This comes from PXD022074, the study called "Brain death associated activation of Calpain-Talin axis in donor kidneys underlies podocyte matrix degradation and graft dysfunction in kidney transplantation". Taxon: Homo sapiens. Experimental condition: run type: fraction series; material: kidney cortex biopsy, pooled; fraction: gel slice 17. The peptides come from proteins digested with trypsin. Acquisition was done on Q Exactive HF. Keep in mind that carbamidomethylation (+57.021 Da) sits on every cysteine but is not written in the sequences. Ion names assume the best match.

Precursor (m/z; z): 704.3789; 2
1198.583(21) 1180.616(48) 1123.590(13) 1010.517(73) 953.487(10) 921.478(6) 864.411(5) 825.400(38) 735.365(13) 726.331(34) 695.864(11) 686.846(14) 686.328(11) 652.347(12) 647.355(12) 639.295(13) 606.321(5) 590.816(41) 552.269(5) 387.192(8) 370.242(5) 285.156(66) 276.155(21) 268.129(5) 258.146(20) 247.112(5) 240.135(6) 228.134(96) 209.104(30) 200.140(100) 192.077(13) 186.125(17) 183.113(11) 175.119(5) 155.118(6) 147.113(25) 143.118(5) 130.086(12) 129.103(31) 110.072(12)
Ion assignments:
147.11,y1 +K
276.16,y2 +E
552.27,y4 +FE
639.30,y5 +S
726.33,y6 +S
825.40,y7 +V
953.49,y8 +K
1010.52,y9 +G
1123.59,y10 +I
1180.62,y11 +G
590.82,y11(2+)
647.36,y12(2+) +L
228.13,b2 +NL
285.16,b3 +G
129.10,y1-H2O
130.09,y1-NH3
258.15,y2-H2O
387.19,y3-H2O
268.13,b3-NH3
200.14,a2
695.86,precursor-NH3(2+)
186.13,int. GK
ID: NLGIGKVSSFEEK
ID confidence: confident, 99%
Monoisotopic mass: 1406.7405 Da; Precursor error: +1.9 ppm; Protein's organism: Homo sapiens; Precursor neutral mass: 1406.743 Da